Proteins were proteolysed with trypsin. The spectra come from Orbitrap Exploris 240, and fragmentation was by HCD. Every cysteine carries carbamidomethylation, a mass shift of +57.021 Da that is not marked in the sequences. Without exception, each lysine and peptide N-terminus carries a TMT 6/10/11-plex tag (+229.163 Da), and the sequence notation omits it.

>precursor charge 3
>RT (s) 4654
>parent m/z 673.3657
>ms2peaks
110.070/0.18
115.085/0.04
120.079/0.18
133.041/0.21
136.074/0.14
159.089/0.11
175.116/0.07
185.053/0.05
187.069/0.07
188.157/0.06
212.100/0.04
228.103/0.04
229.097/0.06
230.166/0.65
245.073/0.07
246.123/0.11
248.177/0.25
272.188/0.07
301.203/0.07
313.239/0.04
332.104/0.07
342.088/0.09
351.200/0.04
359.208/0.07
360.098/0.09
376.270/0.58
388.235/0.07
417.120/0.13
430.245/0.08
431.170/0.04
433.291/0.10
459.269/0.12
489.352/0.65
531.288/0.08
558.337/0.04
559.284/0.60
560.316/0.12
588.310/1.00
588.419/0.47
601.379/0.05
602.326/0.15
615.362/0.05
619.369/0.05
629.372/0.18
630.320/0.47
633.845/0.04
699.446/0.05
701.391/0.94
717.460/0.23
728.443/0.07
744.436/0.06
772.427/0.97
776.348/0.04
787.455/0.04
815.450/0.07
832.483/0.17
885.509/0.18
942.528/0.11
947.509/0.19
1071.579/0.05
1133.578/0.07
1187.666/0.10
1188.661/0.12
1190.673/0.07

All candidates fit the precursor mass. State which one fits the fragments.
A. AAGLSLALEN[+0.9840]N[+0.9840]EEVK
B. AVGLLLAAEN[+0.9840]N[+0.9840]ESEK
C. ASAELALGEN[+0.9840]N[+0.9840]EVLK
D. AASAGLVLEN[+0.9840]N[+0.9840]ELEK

Final answer: C, ASAELALGEN[+0.9840]N[+0.9840]EVLK.

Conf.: firm
Annotated peaks:
376.270: y1 +K
489.352: y2 +L
588.419: y3 +V
717.460: y4 +E
832.483: y5 +N[+0.9840]
947.509: y6 +N[+0.9840]
1133.578: y8 +GE
301.203: b1 +A
388.235: b2 +S
459.269: b3 +A
588.310: b4 +E
701.391: b5 +L
772.427: b6 +A
885.509: b7 +L
942.528: b8 +G
1071.579: b9 +E
699.446: y4-H2O
815.450: y5-NH3
560.316: a4
744.436: a6
187.069: int(GE)
245.073: int(EN[+0.9840])
342.088: int(EN[+0.9840]N[+0.9840]-H2O)
360.098: int(EN[+0.9840]N[+0.9840])
417.120: int(GEN[+0.9840]N[+0.9840])
230.166: whole tag